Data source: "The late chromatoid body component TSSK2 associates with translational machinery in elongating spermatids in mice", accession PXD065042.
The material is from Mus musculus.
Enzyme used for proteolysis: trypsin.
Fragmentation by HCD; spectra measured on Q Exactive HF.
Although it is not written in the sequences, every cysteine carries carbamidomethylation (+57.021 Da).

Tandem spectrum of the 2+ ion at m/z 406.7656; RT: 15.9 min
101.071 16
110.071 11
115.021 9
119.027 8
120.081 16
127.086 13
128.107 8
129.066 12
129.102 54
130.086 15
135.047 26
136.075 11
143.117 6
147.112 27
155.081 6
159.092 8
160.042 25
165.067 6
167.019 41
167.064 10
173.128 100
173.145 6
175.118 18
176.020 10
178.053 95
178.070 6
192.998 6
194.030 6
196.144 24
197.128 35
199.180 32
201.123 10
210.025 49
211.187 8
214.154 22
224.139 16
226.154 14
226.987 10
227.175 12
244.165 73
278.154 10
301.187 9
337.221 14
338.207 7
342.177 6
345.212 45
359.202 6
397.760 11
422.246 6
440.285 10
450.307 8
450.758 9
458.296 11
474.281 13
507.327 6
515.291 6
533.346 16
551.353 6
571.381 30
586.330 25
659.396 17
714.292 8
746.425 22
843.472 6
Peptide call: QILLTPK
Est. probability: 99%
Mods: none
Formula: C38H69N9O10
Precursor mass error: -0.1 ppm
Matched intensity: 32%
Species: Mus musculus
Fragment annotation:
244.165 → y2
129.102 → y1-H2O
345.212 → y3
571.381 → y5
147.112 → y1
214.154 → a2
224.139 → b2-H2O
101.071 → a1
130.086 → y1-NH3
226.154 → y2-H2O
337.221 → b3-H2O
458.296 → y4
397.760 → p-H2O++
440.285 → y4-H2O
450.307 → b4-H2O
338.207 → b3-NH3
551.353 → b5-H2O